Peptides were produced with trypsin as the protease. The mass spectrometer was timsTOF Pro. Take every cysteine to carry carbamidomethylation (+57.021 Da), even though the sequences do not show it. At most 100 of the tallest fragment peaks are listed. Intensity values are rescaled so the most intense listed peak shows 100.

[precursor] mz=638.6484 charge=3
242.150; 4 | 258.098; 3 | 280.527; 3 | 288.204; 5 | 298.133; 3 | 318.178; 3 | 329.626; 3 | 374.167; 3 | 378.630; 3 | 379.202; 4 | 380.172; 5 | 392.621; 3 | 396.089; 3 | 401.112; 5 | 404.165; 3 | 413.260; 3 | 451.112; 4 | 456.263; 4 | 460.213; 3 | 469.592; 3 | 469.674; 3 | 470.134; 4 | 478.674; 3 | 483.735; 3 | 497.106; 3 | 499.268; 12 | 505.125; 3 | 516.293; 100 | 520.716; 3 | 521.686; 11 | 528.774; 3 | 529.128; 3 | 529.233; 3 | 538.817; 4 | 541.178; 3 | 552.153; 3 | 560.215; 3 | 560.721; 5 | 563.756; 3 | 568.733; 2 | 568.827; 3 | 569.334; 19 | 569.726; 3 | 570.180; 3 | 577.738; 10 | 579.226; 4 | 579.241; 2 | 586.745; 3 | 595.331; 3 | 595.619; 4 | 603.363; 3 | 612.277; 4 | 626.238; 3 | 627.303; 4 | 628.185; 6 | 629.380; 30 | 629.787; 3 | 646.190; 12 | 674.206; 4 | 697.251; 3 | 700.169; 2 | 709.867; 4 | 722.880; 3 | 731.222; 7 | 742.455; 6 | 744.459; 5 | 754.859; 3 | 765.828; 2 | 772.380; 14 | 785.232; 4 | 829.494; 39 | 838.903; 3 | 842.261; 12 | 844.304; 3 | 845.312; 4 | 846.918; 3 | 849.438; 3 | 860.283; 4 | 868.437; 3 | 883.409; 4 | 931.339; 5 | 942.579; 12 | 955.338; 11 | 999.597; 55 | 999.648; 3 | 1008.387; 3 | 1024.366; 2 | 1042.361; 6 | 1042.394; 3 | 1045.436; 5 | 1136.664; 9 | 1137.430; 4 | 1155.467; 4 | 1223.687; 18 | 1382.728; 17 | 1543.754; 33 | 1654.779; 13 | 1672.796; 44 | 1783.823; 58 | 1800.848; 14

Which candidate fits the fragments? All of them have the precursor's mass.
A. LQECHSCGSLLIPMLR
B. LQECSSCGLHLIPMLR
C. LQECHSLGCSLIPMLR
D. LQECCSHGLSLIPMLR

Choice D (LQECCSHGLSLIPMLR). Matched fragment ions of the b and y series: 12 for A, 10 for B, 11 for C and 16 for D.

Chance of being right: 99%
Annotation: y(2) +LR (288.204); y(4) +PM (516.293); y(5) +I (629.380); y(6) +L (742.455); y(7) +S (829.494); y(8) +L (942.579); y(9) +G (999.597); y(10) +H (1136.664); y(10)++ (568.827); y(11) +S (1223.687); y(13) +CC (1543.754); y(13)++ (772.380); y(14) +E (1672.796); y(15) +Q (1800.848); b(2) +LQ (242.150); b(10)++ (586.745); y(4)-NH3 (499.268); y(14)-H2O (1654.779); y(15)-NH3 (1783.823); b(8)-NH3 (955.338); b(10)-NH3 (1155.467); b(10)-H2O++ (577.738)